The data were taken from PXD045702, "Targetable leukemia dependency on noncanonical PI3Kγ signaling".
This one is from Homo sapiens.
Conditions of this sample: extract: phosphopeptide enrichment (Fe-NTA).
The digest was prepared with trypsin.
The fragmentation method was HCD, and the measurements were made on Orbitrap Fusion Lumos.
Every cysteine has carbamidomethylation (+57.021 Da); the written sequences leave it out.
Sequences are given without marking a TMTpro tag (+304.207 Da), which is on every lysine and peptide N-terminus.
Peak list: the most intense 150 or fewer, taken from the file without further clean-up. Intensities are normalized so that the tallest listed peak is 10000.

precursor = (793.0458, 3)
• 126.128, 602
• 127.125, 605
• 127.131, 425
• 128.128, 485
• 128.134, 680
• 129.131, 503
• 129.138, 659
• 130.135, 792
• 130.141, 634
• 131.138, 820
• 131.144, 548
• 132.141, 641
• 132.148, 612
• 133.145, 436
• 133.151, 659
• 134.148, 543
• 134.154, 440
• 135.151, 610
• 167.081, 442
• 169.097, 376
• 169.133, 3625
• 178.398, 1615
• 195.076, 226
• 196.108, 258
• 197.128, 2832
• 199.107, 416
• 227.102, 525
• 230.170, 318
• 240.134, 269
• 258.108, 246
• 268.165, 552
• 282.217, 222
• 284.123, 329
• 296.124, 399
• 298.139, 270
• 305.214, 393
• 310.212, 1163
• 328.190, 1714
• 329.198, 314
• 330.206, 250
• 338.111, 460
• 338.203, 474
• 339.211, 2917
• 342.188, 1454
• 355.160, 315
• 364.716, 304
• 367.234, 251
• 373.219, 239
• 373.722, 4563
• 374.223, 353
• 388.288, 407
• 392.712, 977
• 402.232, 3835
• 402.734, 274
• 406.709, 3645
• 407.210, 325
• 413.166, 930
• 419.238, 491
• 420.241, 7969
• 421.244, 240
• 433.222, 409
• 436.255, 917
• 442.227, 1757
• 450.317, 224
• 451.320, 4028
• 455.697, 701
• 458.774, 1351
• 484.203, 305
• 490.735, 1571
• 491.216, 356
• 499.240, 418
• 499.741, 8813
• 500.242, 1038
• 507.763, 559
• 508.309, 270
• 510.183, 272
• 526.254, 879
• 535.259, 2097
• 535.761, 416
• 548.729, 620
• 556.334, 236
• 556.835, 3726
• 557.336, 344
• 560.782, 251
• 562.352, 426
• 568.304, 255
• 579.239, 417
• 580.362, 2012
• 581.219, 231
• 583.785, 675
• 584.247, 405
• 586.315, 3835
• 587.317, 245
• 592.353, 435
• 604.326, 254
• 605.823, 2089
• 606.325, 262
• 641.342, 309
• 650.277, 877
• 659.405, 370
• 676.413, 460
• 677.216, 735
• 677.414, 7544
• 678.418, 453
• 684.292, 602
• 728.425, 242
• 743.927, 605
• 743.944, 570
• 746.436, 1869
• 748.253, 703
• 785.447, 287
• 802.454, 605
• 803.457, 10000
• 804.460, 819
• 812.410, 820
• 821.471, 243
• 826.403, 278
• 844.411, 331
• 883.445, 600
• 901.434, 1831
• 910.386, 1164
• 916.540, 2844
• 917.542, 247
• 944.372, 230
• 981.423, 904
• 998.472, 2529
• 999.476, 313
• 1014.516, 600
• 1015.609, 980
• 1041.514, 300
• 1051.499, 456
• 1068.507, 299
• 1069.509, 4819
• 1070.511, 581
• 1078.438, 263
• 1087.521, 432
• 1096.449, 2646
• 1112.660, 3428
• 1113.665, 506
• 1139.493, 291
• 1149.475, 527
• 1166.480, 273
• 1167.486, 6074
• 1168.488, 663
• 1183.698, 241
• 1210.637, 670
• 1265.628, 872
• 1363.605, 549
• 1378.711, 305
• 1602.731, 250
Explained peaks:
m/z 451.320: y1
m/z 580.362: y2
m/z 677.414: y3
m/z 339.211: y3²⁺
m/z 844.411: y4
m/z 901.434: y5
m/z 1014.516: y6
m/z 507.763: y6²⁺
m/z 1210.637: y8
m/z 605.823: y8²⁺
m/z 641.342: y9²⁺
m/z 420.241: b1
m/z 684.292: b3
m/z 910.386: b5
m/z 981.423: b6
m/z 1096.449: b7
m/z 1167.486: b8
m/z 1363.605: b10
m/z 562.352: y2-H2O
m/z 659.405: y3-H2O
m/z 330.206: y3-H2O²⁺
m/z 746.436: y4-H3PO4
m/z 826.403: y4-H2O
m/z 373.722: y4-H3PO4²⁺
m/z 803.457: y5-H3PO4
m/z 402.232: y5-H3PO4²⁺
m/z 916.540: y6-H3PO4
m/z 458.774: y6-H3PO4²⁺
m/z 1015.609: y7-H3PO4
m/z 508.309: y7-H3PO4²⁺
m/z 1112.660: y8-H3PO4
m/z 556.835: y8-H3PO4²⁺
m/z 1183.698: y9-H3PO4
m/z 592.353: y9-H3PO4²⁺
m/z 586.315: b3-H3PO4
m/z 812.410: b5-H3PO4
m/z 883.445: b6-H3PO4
m/z 998.472: b7-H3PO4
m/z 1078.438: b7-H2O
m/z 1069.509: b8-H3PO4
m/z 1149.475: b8-H2O
m/z 1265.628: b10-H3PO4
m/z 1378.711: b11-H3PO4
m/z 1602.731: b13-H3PO4
m/z 1139.493: a8
m/z 169.097: int. AP
m/z 169.133: int. PV-CO
m/z 197.128: int. PV
m/z 199.107: int. PE-CO
m/z 227.102: int. PE
m/z 258.108: int. ADA
m/z 268.165: int. APV
m/z 284.123: int. DAP
m/z 298.139: int. PEA
m/z 310.212: int. PVL
m/z 338.111: int. LGS[+79.9663]
m/z 355.160: int. ADAP
m/z 367.234: int. PVLG
m/z 413.166: int. PEAD
m/z 484.203: int. PEADA
m/z 677.216: int. PS[+79.9663]PEAD
m/z 305.214: intact tag
m/z 126.128: tag reporter
m/z 127.125: tag reporter
m/z 127.131: tag reporter
m/z 128.128: tag reporter
m/z 128.134: tag reporter
m/z 129.131: tag reporter
m/z 129.138: tag reporter
m/z 130.135: tag reporter
m/z 130.141: tag reporter
m/z 131.138: tag reporter
m/z 131.144: tag reporter
m/z 132.141: tag reporter
m/z 132.148: tag reporter
m/z 133.145: tag reporter
m/z 133.151: tag reporter
m/z 134.148: tag reporter
m/z 134.154: tag reporter
m/z 135.151: tag reporter
m/z 374.223: y4-H3PO4²⁺ isotope
m/z 402.734: y5-H3PO4²⁺ isotope
m/z 421.244: b1 isotope
m/z 557.336: y8-H3PO4²⁺ isotope
m/z 587.317: b3-H3PO4 isotope
m/z 606.325: y8²⁺ isotope
m/z 678.418: y3 isotope
m/z 804.460: y5-H3PO4 isotope
m/z 917.542: y6-H3PO4 isotope
m/z 999.476: b7-H3PO4 isotope
m/z 1070.511: b8-H3PO4 isotope
m/z 1113.665: y8-H3PO4 isotope
m/z 1168.488: b8 isotope
Proposed peptide: DPS[+79.9663]PEADAPVLGS[+79.9663]PEK
Estimated confidence: high, 99%
Could also be: none
Formula: C85[13C]14H161N19[15N]4O39P2; Precursor error: +0.3 ppm; Share of listed intensity explained: 74%; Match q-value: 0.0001; Source protein: Protein CASC3 (CASC3, O15234); Organism: Homo sapiens; Measured neutral mass: 2376.116 Da; Order not shown by the fragments: P2-S3, P4-E5, P9-V10